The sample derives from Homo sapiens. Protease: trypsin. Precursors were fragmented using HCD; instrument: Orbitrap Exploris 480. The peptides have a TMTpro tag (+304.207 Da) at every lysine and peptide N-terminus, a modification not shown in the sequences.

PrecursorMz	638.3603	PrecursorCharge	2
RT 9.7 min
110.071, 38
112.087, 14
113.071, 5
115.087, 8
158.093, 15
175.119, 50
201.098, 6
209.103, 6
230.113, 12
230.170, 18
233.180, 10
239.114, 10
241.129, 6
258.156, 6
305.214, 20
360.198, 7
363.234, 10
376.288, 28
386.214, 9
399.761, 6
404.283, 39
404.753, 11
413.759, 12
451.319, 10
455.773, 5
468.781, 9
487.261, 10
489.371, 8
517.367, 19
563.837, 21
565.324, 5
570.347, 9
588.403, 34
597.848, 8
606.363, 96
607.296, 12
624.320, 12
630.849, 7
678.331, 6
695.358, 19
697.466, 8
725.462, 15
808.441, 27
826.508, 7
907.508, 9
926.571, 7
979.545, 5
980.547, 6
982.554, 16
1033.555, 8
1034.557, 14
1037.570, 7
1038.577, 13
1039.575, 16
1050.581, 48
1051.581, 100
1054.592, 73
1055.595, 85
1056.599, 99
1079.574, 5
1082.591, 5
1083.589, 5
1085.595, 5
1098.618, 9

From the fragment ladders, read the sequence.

Precursor neutral mass is 1274.706 Da (m/z 638.3603, charge state 2+).

Reading the b ions from the N-terminus, with a proton (1.007) as the start:
b1 404.283: +403.276 = V with the terminal +304.21
b2 517.367: +113.084 = L/I
b3 588.403: +71.036 = A
b4 725.462: +137.059 = H
b5 826.508: +101.046 = T
Difference between MH+ less water and the last b ion: 431.19 = a gap (residues unknown)

Putting the steps together: VLAHT[431.19 Da]. This is not a full sequence. Any L could be I.

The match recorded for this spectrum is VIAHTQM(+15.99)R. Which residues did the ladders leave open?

QM(+15.99)R weighs 431.195, for the gap of 431.19.
Its calculated mass is 1274.709 Da, and the precursor gives 1274.706.

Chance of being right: 99%
Annotated peaks: 175.119 y1 +R | 404.283 b1 +V | 517.367 b2 +I | 588.403 b3 +A | 725.462 b4 +H | 363.234 b4^2 | 826.508 b5 +T | 413.759 b5^2 | 158.093 y1-NH3 | 258.156 y2-CH4SO | 386.214 y3-CH4SO | 487.261 y4-CH4SO | 624.320 y5-CH4SO | 695.358 y6-CH4SO | 808.441 y7-CH4SO | 404.753 b5-H2O^2 | 468.781 b6-H2O^2 | 1083.589 b7-H2O | 376.288 a1 | 489.371 a2 | 697.466 a4 | 606.363 precursor-CH4SO^2 | 110.071 imm. H | 112.087 imm. R-NH3 | 305.214 intact tag